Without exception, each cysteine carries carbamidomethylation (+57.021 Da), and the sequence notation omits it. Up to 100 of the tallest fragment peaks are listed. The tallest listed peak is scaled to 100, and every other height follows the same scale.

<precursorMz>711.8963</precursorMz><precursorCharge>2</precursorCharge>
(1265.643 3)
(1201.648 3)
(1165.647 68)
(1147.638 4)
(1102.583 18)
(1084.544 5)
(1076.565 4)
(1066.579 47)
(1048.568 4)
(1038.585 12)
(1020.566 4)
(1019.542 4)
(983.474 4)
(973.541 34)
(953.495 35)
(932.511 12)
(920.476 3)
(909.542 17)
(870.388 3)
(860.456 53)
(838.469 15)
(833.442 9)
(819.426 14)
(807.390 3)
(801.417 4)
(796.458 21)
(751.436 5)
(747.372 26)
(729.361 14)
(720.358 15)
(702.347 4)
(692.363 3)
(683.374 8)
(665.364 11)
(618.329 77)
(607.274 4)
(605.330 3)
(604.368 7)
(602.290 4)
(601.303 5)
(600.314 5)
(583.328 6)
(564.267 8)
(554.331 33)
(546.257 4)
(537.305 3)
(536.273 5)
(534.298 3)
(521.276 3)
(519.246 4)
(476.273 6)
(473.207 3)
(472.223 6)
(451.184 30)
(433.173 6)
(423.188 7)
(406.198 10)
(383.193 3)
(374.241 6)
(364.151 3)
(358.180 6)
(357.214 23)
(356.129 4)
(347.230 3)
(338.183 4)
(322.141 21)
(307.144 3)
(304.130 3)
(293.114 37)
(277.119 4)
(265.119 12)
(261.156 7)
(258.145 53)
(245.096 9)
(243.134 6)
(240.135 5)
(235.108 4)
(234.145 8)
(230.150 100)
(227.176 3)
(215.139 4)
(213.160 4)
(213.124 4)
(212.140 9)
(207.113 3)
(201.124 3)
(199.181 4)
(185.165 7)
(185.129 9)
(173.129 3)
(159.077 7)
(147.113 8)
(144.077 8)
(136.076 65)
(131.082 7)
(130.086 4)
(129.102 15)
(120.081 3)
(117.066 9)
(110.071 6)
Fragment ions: 147.11 (y1 +K) | 604.37 (y5) | 1165.65 (y10) | 583.33 (y10++) | 258.15 (b2 +KE) | 534.30 (b4 +YI) | 605.33 (b5 +A) | 720.36 (b6 +N[+0.9840]) | 819.43 (b7 +V) | 932.51 (b8 +I) | 129.10 (y1-H2O) | 130.09 (y1-NH3) | 1147.64 (y10-H2O) | 240.14 (b2-H2O) | 702.35 (b6-H2O) | 801.42 (b7-H2O) | 230.15 (a2) | 692.36 (a6) | 357.21 (internal IKN[+0.9840]) | 406.20 (internal EYI) | 136.08 (imm. Y)
Peptide call: KEYIAN[+0.9840]VIKN[+0.9840]TK - high
PTMs: deamidation on N6 and deamidation on N10
Chemical formula: C64H107N15O21
Calculated mass: 1421.7766 Da
Precursor error: +1.0 ppm
Share of listed intensity explained: 34%
Measured neutral mass: 1421.778 Da

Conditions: Species: Borreliella burgdorferi. Conditions of this sample: run type: fraction series; strain: B31-5A4; extract: total proteome, high pH reversed-phase fractionation; fraction: fraction 3.